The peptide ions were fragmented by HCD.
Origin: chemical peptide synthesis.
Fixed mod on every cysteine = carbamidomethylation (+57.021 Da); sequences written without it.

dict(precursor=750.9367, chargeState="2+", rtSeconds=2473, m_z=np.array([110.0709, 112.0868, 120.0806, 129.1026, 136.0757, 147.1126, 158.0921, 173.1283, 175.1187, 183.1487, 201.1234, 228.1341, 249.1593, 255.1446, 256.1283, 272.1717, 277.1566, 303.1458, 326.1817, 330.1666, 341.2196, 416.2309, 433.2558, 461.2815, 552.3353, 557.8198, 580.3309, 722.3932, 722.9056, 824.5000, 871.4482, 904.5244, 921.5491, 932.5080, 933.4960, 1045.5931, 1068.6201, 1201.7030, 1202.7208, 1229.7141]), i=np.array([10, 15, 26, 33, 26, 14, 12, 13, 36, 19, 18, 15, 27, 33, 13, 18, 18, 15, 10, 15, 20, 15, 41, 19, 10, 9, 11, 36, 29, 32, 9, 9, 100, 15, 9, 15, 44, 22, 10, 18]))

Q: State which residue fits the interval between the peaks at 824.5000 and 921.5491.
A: gap=97.0491; residue=proline (P); residue mass=97.0528

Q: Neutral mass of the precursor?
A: 1499.859 Da, from (m/z − 1.00728) × 2.

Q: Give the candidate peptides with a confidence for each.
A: LYRFPPGTLLAPR
Probability: 99%
Competing matches: none close

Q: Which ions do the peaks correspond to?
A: 175.1187 y1 +R | 272.1717 y2 +P | 824.5000 y8 | 921.5491 y9 +P | 461.2815 y9++ | 1068.6201 y10 +F | 277.1566 b2 +LY | 433.2558 b3 +R | 580.3309 b4 +F | 416.2309 b7++ +PPG | 932.5080 b8 +T | 1045.5931 b9 +L | 1229.7141 b11 +LA | 158.0921 y1-NH3 | 255.1446 y2-NH3 | 326.1817 y3-NH3 | 904.5244 y9-NH3 | 249.1593 a2 | 552.3353 a4 | 256.1283 int. PGT | 112.0868 R-NH3 immonium | 120.0806 F immonium | 136.0757 Y immonium

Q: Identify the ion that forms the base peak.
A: m/z 921.5491: y9, the last 9 residues (PPGTLLAPR), charge 1+.

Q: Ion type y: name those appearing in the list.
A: y1, y2, y8, y9 and y10.

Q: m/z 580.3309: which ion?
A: At m/z 580.3309 the ion is b4, which denotes the first 4 residues (LYRF), charge 1+.